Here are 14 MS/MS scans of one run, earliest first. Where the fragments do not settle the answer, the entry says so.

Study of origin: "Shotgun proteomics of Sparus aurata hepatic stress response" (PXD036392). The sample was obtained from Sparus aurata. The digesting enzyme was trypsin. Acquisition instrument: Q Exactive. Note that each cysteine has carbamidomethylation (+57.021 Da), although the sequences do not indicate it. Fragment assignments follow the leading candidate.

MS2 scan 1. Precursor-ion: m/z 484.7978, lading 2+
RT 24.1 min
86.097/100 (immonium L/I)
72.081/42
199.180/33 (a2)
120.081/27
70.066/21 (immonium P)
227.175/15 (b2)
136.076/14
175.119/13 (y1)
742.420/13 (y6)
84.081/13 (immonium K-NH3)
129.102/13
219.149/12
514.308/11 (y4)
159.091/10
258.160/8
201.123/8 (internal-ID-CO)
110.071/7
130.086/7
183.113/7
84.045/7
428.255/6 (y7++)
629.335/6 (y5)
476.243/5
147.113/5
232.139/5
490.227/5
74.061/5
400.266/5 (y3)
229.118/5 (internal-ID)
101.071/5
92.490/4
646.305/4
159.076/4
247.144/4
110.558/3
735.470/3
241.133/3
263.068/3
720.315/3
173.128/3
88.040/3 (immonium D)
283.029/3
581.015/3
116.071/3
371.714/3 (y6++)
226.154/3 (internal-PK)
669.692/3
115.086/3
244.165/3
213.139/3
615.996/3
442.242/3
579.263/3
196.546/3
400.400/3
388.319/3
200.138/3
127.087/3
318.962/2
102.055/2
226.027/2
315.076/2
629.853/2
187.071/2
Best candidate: ILIDNPKR
Posterior probability: 0.90
PTMs: none
Chemical formula: C43H77N13O12
Matched intensity: 48%
Observed mass: 967.581 Da
Residues the ladder does not order: P6-K7

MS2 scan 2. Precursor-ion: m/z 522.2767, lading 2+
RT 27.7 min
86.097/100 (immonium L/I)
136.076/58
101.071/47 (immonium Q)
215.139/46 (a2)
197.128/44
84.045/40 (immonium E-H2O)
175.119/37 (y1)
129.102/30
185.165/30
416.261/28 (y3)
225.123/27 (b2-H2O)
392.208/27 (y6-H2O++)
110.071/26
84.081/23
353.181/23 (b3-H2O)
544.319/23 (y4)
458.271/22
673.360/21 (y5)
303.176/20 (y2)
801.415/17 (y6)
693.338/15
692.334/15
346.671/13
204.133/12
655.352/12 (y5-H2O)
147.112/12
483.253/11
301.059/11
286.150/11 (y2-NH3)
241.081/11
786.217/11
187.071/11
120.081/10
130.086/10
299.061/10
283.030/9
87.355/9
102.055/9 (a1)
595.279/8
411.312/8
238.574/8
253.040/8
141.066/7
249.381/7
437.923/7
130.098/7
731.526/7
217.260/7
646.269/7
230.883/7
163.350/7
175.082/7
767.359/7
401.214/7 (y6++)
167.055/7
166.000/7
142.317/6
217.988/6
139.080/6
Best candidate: ELQEQLQR
Posterior probability: 0.95
PTMs: none
Chemical formula: C43H74N14O16
Matched intensity: 48%
Observed mass: 1042.539 Da
Residues the ladder does not order: E1-L2

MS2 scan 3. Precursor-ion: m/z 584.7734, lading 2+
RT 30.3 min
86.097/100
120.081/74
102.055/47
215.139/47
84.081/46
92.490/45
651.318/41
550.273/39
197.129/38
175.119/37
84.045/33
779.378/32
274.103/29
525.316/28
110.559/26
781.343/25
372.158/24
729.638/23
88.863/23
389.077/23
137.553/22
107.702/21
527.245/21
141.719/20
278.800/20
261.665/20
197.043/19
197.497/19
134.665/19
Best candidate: unidentified
Observed mass: 1167.532 Da

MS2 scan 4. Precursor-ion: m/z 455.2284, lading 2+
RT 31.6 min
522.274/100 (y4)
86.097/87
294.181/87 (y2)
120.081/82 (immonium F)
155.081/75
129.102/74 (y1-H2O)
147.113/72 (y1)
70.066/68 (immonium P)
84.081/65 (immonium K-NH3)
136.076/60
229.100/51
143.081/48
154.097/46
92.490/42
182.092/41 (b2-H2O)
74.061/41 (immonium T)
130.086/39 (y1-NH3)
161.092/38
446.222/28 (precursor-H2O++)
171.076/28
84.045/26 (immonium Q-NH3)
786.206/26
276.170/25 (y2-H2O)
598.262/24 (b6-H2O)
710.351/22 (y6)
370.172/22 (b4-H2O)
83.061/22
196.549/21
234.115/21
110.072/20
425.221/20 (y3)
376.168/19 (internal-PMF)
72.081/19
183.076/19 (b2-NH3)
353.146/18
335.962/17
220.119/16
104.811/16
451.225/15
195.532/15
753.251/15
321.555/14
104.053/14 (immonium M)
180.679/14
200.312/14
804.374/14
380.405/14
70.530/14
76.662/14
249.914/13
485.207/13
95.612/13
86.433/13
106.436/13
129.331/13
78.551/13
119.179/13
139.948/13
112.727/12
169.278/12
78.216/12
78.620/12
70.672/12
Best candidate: QASTPMFK
Posterior probability: 0.90
PTMs: none
Chemical formula: C40H64N10O12S
Matched intensity: 47%
Observed mass: 908.442 Da
Residues the ladder does not order: Q1-A2, S3-T4

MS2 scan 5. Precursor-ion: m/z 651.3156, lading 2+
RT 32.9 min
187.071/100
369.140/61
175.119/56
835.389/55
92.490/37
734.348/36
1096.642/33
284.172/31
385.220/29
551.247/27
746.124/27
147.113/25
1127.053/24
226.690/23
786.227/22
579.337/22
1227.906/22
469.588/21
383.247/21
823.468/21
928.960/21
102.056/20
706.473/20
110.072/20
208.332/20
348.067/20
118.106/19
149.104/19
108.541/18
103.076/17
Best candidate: unidentified
Observed mass: 1300.617 Da

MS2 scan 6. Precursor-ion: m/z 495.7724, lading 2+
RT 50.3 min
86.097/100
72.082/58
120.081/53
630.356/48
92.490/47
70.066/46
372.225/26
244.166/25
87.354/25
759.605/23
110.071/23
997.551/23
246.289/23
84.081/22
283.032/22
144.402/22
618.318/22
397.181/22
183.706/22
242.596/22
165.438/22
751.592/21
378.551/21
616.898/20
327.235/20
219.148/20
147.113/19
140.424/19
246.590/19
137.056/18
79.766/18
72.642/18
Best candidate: unknown
Observed mass: 989.530 Da

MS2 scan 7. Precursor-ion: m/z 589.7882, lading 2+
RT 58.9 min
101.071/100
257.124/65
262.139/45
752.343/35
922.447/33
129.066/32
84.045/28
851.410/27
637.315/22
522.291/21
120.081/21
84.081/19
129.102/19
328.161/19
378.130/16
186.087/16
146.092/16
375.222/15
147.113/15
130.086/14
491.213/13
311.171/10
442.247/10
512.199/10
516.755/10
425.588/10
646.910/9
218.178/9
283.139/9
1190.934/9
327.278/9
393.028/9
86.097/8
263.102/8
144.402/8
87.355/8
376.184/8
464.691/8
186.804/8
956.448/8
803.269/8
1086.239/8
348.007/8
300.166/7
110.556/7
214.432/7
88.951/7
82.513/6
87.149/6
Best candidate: no confident match
Observed mass: 1177.562 Da

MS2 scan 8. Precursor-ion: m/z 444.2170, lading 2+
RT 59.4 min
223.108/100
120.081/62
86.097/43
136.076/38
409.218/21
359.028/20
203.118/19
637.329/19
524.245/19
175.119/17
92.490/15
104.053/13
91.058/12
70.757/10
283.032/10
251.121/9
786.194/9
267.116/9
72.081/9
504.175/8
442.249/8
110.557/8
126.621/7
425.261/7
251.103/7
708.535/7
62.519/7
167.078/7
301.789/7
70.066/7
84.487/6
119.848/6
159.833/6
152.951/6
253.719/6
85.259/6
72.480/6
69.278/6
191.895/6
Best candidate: not identified
Observed mass: 886.419 Da

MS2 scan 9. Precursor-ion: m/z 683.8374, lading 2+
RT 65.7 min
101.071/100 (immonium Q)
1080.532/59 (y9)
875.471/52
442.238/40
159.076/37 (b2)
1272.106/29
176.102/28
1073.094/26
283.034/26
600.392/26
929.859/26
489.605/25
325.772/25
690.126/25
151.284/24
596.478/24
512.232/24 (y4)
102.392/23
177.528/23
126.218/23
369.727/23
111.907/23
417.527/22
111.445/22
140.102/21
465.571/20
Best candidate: TGQPMINIYSDK
Posterior probability: 0.75
Lower-ranked matches: anything else (confidence 0.25)
Observed mass: 1365.660 Da

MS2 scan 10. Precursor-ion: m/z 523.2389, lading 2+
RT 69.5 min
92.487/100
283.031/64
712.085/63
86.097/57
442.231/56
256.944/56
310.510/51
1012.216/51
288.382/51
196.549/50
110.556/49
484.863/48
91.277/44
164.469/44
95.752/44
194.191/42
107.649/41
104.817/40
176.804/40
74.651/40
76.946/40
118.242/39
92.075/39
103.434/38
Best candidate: unknown
Observed mass: 1044.463 Da

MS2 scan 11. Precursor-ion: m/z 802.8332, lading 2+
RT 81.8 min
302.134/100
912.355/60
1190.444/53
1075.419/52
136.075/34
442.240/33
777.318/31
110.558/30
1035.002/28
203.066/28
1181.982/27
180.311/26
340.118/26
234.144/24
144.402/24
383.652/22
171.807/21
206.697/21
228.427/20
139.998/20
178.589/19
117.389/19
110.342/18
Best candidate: unidentified
Observed mass: 1603.652 Da

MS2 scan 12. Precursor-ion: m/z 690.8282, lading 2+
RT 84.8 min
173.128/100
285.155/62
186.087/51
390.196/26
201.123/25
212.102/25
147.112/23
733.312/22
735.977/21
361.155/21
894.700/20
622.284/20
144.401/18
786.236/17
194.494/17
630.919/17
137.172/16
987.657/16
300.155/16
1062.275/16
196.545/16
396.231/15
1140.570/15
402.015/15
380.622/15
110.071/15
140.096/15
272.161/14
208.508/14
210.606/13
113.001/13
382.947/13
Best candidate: no confident match
Observed mass: 1379.642 Da

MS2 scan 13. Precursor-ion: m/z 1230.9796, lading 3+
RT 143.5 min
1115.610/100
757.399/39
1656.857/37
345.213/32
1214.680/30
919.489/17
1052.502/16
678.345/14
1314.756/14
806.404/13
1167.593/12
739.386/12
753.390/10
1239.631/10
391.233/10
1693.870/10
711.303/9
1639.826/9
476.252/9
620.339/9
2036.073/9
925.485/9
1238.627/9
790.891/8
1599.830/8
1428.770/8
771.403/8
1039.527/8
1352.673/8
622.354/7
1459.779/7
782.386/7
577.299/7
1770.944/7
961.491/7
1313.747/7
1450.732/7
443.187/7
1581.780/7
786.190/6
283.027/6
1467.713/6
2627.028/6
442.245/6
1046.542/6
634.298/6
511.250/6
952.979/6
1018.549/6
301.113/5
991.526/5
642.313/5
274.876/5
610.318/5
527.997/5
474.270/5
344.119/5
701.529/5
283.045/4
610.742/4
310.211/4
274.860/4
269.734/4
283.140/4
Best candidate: unidentified
Observed mass: 3689.917 Da

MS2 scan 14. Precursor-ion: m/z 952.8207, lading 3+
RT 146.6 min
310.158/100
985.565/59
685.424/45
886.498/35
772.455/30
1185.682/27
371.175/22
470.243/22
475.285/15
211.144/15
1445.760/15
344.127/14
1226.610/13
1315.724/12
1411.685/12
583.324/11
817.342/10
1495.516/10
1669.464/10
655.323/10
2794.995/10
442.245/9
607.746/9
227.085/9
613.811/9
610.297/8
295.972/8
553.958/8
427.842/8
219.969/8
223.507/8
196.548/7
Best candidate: unassigned
Observed mass: 2855.440 Da